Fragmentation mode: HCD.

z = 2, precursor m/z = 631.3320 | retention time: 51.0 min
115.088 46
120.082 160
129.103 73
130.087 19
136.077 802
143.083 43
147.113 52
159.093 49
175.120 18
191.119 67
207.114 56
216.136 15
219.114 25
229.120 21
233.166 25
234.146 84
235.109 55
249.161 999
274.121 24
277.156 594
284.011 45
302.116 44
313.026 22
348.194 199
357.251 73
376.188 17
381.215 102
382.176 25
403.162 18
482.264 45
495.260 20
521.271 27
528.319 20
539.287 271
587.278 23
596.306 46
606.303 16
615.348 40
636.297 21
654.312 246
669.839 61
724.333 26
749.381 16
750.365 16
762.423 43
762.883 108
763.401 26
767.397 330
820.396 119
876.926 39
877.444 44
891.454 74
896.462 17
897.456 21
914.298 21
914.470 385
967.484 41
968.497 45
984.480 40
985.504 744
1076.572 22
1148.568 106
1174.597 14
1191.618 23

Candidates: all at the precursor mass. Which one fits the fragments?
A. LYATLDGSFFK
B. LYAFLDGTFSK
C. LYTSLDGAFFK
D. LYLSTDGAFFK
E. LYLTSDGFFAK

B. Ion matches (b and y): 6 for A, 13 for B, 5 for C, 5 for D and 5 for E.

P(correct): 99%
Fragment annotation: imm F (120.082) | y1-H2O (129.103) | y1-NH3 (130.087) | imm Y (136.077) | y1 (147.113) | int. AF-CO (191.119) | int. YA-CO (207.114) | y2-H2O (216.136) | int. AF (219.114) | int. LD (229.120) | y2 (234.146) | int. YA (235.109) | a2 (249.161) | b2 (277.156) | b3 (348.194) | int. FLD (376.188) | y3 (381.215) | int. YAF (382.176) | y4 (482.264) | b4 (495.260) | y5-H2O (521.271) | y5 (539.287) | y6-H2O (636.297) | y6 (654.312) | y7-H2O (749.381) | y7-NH3 (750.365) | y7 (767.397) | y8-H2O (896.462) | y8 (914.470) | y9-H2O (967.484) | y9 (985.504) | y10 (1148.568)